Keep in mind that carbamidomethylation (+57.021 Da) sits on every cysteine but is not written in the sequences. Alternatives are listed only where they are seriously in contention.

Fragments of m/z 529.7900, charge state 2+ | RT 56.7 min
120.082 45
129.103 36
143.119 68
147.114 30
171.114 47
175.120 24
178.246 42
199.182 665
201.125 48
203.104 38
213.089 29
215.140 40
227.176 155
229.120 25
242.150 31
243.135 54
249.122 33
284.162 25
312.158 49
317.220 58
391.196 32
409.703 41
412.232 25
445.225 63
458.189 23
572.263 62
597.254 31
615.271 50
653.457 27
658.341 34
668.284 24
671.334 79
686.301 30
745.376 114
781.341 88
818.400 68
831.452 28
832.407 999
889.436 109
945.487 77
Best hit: LISSEPDVAK [99%]
Mods: none; Calculated monoisotopic mass: 1057.5655 Da; Precursor mass error: -0.1 ppm; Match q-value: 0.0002; Protein match: Probable methionine synthase (metr-1, Q09582); Protein positions: 423-432; Order not shown by the fragments: E5-D7, V8-A9
Matched peaks: 147.114 = y1; 317.220 = y3; 658.341 = y6; 745.376 = y7; 832.407 = y8; 945.487 = y9; 227.176 = b2; 129.103 = y1-H2O; 201.125 = y2-NH3; 199.182 = a2; 143.119 = internal-VA-CO; 171.114 = internal-VA; 213.089 = internal-PD; 312.158 = internal-PDV

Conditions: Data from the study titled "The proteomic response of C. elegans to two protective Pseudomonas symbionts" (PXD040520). The sample was obtained from Caenorhabditis elegans. Sample details: material: whole body; genotype: wild type; treatment: Pseudomonas lurida MYb11; time: 12 h post L4 (young adult); medium: peptone-free medium plates. Cleavage enzyme: trypsin. Setup: Orbitrap Fusion Lumos, HCD.